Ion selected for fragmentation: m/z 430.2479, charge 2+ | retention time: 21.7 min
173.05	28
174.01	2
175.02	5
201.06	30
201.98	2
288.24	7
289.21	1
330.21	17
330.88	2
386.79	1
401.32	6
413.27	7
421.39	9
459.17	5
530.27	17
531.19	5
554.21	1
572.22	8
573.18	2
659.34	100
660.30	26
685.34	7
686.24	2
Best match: ISLEELR
Confidence in the match: 50%
Could also be: ISELIER (5%); other (45%)
Precursor neutral mass: 858.481 Da
Fragment assignments for the first candidate: {"a2": 173.05, "y1": 175.02, "b2": 201.06, "y2": 288.24, "y5++": 330.21, "precursor-H2O++": 421.39, "b5-H2O": 554.21, "b5": 572.22, "b5 M+1": 573.18, "y5": 659.34, "y5 M+1": 660.30, "b6": 685.34, "b6 M+1": 686.24}

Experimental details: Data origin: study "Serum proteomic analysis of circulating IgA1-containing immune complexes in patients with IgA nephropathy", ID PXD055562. The sample was taken from Homo sapiens. Sample conditions: material: blood serum; extract: monomeric IgA1 fraction. The peptides come from proteins digested with trypsin. The peptides were measured on LTQ Orbitrap Velos. Fragments were measured at unit resolution, so match them within 0.5 m/z.